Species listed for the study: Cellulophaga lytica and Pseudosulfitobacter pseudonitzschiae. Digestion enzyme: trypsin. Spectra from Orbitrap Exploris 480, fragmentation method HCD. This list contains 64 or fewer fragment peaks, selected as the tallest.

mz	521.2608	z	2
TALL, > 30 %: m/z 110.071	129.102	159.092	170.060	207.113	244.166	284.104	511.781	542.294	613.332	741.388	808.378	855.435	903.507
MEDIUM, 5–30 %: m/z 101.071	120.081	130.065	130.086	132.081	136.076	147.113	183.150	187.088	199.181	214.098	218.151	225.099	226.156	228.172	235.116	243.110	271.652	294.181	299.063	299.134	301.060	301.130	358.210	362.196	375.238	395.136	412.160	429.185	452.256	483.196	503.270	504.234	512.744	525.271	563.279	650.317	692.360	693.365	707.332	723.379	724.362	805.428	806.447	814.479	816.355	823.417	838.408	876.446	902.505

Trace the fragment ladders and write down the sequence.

The precursor ion at m/z 521.2608 carries charge 2+, so its neutral mass is 1040.507 Da.

y-ion ladder, read starting at the C-terminus, from H2O plus a proton (19.018):
y1 147.113: +128.095 = K
y2 244.166: +97.053 = P
y3 358.210: +114.044 = N
y5 542.294: +184.084 = perhaps P + S (order unknown)
y6 613.332: +71.038 = A
y7 741.388: +128.056 = Q
y8 855.435: +114.047 = N
MH+ - last y ion: 186.08 = W

The b ladder begins at 1.007 (a proton) and is read from the N-terminus:
b2 301.130: +300.123 = perhaps H + Y, or N + W (order unknown)
b3 429.185: +128.055 = Q

Together the steps give WNQA(184.084 Da)NPK, with each open stretch written as its mass.

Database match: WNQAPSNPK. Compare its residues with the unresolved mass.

PS accounts for the 184.084 gap (calc. 184.085).
The peptide's calculated mass is 1040.504 Da.

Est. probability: 99%
Fragment matches:
101.071,imm. Q
129.102,y1-H2O
130.086,y1-NH3
147.113,y1
159.092,imm. W
226.156,y2-H2O
243.110,int NQ
244.166,y2
271.652,y5²⁺
284.104,b2-NH3
299.134,int PSN
301.130,b2
358.210,y3
362.196,y7-H2O²⁺
412.160,b3-NH3
429.185,b3
483.196,b4-NH3
512.744,parent-NH3²⁺
525.271,y5-NH3
542.294,y5
613.332,y6
723.379,y7-H2O
724.362,y7-NH3
741.388,y7
838.408,y8-NH3
855.435,y8